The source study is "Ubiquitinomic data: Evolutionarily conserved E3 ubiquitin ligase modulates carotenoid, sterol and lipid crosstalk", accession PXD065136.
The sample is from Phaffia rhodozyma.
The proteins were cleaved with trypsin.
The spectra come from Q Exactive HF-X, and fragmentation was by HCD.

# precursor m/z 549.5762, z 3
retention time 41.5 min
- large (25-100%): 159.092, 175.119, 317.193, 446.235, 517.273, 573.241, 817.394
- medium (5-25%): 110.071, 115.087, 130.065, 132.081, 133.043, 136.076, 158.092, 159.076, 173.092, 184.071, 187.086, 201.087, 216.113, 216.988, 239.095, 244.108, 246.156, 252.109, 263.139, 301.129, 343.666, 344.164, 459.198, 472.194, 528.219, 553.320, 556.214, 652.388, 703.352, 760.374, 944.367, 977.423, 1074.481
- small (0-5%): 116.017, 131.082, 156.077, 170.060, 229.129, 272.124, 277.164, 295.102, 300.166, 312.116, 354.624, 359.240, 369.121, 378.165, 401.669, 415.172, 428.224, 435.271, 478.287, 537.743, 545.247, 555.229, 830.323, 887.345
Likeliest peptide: TGYHNPC[Carbamidomethyl]GGWAEAAR
Reliability: 0.99
Mods: carbamidomethylation on C7
Formula: C70H99N23O22S
Monoisotopic mass: 1645.7056 Da
Precursor mass error: +0.7 ppm
Share of listed intensity explained: 75%
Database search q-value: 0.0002
Source protein: FAD-dependent oxidoreductase (A0A0F7SNN7)
Taxon: Phaffia rhodozyma
Order not shown by the fragments: T1-G2, Y3-H4
Explained peaks: 110.07 (immonium H), 131.08 (a2), 133.04 (immonium C(cam)), 136.08 (immonium Y), 158.09 (y1-17), 159.08 (b2), 159.09 (immonium W), 173.09 (internal AE-28), 175.12 (y1), 201.09 (internal AE), 216.11 (internal GW-28), 229.13 (y2-17), 244.11 (internal GW), 246.16 (y2), 252.11 (internal HN), 272.12 (internal AEA), 300.17 (y3-17), 301.13 (internal YH), 317.19 (y3), 343.67 (y6-17^2+), 415.17 (internal YHN), 428.22 (y4-18), 446.24 (y4), 459.20 (b4), 472.19 (internal GYHN), 517.27 (y5), 537.74 (y10^2+), 545.25 (a5), 555.23 (b5-18), 556.21 (b5-17), 573.24 (b5), 703.35 (y6), 760.37 (y7), 817.39 (y8), 830.32 (b7), 887.35 (b8), 944.37 (b9), 977.42 (y9), 1074.48 (y10)